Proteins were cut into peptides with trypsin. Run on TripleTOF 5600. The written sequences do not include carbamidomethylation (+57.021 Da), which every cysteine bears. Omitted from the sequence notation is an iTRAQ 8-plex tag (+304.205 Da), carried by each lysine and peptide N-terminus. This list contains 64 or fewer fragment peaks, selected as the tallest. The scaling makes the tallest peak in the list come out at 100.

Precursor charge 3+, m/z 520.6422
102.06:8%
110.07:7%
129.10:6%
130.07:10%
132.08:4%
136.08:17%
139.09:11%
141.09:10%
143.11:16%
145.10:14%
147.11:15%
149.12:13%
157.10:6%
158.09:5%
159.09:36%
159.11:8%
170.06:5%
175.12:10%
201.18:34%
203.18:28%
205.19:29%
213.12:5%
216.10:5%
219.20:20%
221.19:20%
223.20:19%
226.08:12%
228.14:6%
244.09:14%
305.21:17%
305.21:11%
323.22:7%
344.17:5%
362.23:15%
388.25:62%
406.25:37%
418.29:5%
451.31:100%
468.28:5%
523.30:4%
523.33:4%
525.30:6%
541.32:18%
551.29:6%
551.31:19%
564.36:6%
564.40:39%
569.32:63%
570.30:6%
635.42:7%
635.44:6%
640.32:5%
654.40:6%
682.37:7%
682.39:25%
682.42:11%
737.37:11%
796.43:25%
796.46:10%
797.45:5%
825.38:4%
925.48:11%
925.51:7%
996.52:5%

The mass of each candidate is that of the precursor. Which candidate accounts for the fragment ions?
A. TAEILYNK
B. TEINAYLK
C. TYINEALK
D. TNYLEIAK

Answer: C

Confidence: confident
Labelled peaks:
imm(Y): 136.08
tag ion: 305.21
b(1): 406.25
y(1): 451.31
a(2): 541.32
b(2)-H2O: 551.31
y(2): 564.40
b(2): 569.32
y(3): 635.44
a(3): 654.40
b(3): 682.42
b(4): 796.46
b(5): 925.51
b(6): 996.52